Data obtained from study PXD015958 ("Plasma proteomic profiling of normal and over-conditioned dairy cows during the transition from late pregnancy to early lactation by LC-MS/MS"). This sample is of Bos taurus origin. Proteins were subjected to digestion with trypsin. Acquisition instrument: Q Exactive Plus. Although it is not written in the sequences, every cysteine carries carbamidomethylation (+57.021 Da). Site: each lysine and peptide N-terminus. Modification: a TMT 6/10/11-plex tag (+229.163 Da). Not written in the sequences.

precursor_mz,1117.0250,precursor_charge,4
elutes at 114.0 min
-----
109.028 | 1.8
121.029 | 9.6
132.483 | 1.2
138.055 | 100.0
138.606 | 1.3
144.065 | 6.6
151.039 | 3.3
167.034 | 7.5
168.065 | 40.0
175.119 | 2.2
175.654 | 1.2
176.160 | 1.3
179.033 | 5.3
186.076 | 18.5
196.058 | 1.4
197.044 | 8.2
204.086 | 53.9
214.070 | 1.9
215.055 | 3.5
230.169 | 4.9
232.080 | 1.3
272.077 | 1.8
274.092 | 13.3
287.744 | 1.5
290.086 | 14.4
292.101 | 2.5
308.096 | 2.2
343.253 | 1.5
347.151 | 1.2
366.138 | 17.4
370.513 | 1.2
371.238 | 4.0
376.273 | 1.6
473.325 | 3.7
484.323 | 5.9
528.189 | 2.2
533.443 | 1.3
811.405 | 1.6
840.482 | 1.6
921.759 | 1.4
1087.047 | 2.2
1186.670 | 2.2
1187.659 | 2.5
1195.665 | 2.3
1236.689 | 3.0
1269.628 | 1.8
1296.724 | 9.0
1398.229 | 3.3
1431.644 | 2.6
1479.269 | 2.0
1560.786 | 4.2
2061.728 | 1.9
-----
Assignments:
y1 175.119
y3 371.238
y4 484.323
y7 840.482
y10 1187.659
oxonium HexNAc fragment 138.055
oxonium HexNAc fragment 144.065
oxonium HexNAc-2H2O 168.065
oxonium HexNAc-H2O 186.076
oxonium HexNAc 204.086
oxonium NeuAc-H2O 274.092
oxonium NeuAc 292.101
oxonium HexHexNAc 366.138
oxonium Hex2HexNAc 528.189
Y1(2+) 1296.724
Y3(2+) 1479.269
intact tag 230.169
Proposed peptide: VTNETLTLTFTVLQDIPVR, glycosylated (about 2076 Da of glycan, composition uncertain) (90%)